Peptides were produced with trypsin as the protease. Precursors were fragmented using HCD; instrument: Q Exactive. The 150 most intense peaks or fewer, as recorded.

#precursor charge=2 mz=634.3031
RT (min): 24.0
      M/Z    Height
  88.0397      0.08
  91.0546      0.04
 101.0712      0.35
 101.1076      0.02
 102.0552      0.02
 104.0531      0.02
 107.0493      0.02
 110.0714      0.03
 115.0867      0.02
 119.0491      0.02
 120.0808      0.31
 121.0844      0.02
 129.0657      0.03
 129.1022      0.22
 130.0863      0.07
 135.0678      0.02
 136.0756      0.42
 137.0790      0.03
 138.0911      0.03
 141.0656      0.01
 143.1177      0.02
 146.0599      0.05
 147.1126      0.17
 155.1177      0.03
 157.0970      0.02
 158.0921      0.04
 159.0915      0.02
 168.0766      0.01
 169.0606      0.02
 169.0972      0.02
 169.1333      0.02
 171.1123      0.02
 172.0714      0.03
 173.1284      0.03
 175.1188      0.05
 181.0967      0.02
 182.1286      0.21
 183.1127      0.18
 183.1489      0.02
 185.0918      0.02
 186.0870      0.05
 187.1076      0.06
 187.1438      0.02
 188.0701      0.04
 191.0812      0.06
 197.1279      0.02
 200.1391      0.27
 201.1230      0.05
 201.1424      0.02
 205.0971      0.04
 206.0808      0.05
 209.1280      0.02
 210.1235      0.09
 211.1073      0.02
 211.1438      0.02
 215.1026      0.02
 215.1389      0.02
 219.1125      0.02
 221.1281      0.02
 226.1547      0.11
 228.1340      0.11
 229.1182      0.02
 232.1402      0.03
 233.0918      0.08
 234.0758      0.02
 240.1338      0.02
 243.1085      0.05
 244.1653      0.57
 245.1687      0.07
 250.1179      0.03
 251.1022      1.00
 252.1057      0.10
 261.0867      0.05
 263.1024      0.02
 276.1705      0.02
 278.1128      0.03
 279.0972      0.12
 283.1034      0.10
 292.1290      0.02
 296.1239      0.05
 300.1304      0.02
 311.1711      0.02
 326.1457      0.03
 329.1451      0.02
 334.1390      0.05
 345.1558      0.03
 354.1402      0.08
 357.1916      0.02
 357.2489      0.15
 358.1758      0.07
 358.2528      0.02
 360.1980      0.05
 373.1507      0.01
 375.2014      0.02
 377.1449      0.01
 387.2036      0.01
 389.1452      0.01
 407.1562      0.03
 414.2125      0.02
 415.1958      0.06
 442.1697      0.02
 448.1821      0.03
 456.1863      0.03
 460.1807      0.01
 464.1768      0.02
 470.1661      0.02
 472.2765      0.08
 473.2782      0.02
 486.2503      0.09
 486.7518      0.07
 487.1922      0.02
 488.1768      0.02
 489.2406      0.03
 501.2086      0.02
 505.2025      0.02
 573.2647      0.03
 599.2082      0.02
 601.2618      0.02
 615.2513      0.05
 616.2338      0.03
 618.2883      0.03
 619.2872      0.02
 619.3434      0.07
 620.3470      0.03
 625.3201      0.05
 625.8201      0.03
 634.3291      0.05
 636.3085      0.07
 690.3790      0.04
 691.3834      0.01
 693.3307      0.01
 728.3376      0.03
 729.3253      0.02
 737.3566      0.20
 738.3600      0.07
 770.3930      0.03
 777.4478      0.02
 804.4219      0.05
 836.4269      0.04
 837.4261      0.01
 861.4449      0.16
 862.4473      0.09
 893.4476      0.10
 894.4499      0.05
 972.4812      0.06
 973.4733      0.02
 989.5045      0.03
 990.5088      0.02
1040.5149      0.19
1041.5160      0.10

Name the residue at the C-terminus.
The residue is lysine (K).

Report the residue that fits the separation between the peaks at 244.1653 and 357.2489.
The match is leucine or isoleucine (L/I): gap 113.0836, residue mass 113.0841.

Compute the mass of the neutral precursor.
In daltons, 1266.592, from (m/z − 1.00728) × 2.

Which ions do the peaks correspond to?
88.0397  a1
101.0712  Imm-Q
101.1076  Imm-K
120.0808  Imm-F
121.0844  Imm-F iso1
129.1022  y1-H2O
130.0863  y1-NH3
136.0756  Imm-Y
137.0790  Imm-Y iso1
147.1126  y1
158.0921  int. QG-CO
172.0714  int. GN
183.1489  int. LP-CO
186.0870  int. QG
201.1230  int. DL-CO
211.1438  int. LP
219.1125  int. AF
226.1547  y2-H2O
229.1182  int. DL
243.1085  int. GNA
244.1653  y2
245.1687  y2 iso1
251.1022  a2
252.1057  a2 iso1
261.0867  b2-H2O
263.1024  int. FD
279.0972  b2
292.1290  int. YQ
300.1304  int. QGN
334.1390  int. AFD
357.2489  y3
358.2528  y3 iso1
389.1452  b3-H2O
407.1562  b3
448.1821  int. NAFD
464.1768  b4
472.2765  y4
473.2782  y4 iso1
486.2503  y9-H2O(2+)
486.7518  y9-H2O(2+) iso1
619.3434  y5
620.3470  y5 iso1
690.3790  y6
691.3834  y6 iso1
804.4219  y7
861.4449  y8
862.4473  y8 iso1
972.4812  y9-NH3
989.5045  y9
990.5088  y9 iso1

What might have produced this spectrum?
DYQGNAFDLPK
Confidence in the match: near certain

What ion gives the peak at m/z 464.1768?
Ion b4 is the peak at m/z 464.1768: the first 4 residues (DYQG), charge 1+.